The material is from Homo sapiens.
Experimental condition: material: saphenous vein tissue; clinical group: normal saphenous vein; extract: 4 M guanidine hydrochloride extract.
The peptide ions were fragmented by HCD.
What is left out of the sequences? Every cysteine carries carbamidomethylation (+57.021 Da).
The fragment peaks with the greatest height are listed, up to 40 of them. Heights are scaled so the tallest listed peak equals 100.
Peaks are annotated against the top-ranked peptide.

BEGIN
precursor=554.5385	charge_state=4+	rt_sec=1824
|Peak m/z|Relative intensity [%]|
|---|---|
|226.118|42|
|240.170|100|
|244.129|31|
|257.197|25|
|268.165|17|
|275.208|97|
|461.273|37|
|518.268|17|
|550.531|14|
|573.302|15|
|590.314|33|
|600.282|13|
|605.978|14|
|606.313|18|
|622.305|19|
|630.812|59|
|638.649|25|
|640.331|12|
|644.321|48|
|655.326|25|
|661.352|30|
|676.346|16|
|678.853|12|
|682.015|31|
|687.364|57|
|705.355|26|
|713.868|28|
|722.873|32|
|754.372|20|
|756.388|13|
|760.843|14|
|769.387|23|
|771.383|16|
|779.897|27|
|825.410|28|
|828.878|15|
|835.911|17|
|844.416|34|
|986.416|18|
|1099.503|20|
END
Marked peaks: 275.208 y2; 461.273 y4; 590.314 y5; 661.352 y6; 573.302 y10++; 630.812 y11++; 722.873 y13++; 779.897 y14++; 844.416 y15++; 605.978 y16+++; 644.321 y17+++; 682.015 y18+++; 713.868 b12++; 622.305 y11-NH3++; 771.383 y14-NH3++; 835.911 y15-NH3++; 268.165 b2-NH3; 640.331 b5-NH3; 754.372 b6-NH3; 825.410 b7-NH3; 705.355 b12-NH3++; 769.387 b13-NH3++; 257.197 a2; 244.129 int(DK); 606.313 y16+++ M+1
Putative peptide: [+43.0058]-KLDKENAIDRAEQAEADKK (prob. 0.50); or [+43.0058]-KLDKENALDRAEQAEADKK (prob. 0.50)
Measured neutral mass: 2214.125 Da